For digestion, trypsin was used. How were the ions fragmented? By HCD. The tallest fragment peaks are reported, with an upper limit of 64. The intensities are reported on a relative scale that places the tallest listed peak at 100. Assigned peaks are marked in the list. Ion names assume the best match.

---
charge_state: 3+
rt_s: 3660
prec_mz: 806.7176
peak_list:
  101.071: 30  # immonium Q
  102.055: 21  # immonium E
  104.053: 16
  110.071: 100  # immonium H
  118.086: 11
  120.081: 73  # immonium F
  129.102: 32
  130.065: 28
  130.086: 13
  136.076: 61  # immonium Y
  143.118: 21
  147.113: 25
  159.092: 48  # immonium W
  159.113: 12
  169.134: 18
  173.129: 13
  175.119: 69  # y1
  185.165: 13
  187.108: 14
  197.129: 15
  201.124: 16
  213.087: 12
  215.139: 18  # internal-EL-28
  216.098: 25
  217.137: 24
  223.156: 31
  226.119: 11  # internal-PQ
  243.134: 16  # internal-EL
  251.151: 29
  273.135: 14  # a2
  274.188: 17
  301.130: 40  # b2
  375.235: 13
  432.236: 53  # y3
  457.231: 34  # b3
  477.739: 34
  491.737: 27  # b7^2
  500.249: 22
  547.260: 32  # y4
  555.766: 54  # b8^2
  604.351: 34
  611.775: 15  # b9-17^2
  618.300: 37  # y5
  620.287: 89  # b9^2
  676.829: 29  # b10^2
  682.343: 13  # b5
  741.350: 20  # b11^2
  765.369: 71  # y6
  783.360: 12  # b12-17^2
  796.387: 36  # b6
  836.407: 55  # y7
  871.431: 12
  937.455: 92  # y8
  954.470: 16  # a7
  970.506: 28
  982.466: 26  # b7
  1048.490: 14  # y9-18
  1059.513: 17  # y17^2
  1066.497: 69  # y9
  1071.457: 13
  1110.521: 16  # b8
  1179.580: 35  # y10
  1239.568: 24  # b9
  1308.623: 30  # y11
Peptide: YHRPQNWQELETAFADAWR, probability 99%
Modifications: none; Chemical formula: C110H152N32O31; Monoisotopic mass: 2417.1301 Da; Matched intensity: 72%; Cleavages seen: 15 of 18; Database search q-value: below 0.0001; Neutral mass: 2417.131 Da; Order taken from the database: Y1-H2, P4-Q5, A17-W18